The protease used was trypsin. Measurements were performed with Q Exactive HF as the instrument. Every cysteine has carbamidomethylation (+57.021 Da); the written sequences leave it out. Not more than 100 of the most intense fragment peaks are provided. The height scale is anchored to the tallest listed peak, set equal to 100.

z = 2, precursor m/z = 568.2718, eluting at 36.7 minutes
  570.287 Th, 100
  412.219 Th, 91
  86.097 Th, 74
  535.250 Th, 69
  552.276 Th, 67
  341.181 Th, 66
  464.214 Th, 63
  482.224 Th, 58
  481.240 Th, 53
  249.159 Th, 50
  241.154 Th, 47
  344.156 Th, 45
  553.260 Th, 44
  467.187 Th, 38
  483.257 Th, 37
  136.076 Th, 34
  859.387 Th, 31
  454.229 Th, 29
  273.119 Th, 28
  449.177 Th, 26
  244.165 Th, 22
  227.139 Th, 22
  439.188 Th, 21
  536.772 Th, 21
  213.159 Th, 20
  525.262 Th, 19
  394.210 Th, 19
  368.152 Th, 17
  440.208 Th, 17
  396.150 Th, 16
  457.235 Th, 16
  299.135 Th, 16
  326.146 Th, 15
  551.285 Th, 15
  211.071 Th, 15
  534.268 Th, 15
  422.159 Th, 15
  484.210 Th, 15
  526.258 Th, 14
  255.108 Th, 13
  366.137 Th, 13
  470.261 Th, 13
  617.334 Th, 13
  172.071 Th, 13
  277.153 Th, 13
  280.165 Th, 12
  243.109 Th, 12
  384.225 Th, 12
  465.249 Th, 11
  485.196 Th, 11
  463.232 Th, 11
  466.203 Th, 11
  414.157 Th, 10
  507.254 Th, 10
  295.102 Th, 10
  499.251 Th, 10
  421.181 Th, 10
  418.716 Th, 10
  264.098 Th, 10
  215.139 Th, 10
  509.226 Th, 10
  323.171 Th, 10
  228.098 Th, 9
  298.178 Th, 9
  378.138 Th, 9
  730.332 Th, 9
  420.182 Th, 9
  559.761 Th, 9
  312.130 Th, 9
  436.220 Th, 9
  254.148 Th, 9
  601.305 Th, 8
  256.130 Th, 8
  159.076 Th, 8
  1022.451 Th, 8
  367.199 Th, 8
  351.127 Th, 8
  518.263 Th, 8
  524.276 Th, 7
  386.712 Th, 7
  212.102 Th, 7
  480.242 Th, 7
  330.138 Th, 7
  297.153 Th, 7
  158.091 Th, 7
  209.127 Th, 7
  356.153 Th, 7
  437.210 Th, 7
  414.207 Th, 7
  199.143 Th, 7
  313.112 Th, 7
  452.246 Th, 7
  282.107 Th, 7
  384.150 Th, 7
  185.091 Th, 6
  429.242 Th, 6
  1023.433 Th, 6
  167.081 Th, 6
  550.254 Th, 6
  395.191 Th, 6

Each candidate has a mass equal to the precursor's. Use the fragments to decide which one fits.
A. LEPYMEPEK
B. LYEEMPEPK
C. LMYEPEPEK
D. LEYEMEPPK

Answer B: LYEEMPEPK.

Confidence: 0.99
Peak annotations:
- 86.097: imm L/I
- 136.076: imm Y
- 227.139: y2-NH3
- 244.165: y2
- 249.159: a2
- 277.153: b2
- 452.246: y4-H2O
- 470.261: y4
- 535.250: b4
- 559.761: precursor-NH3(2+)
- 601.305: y5
- 730.332: y6
- 859.387: y7
- 1022.451: y8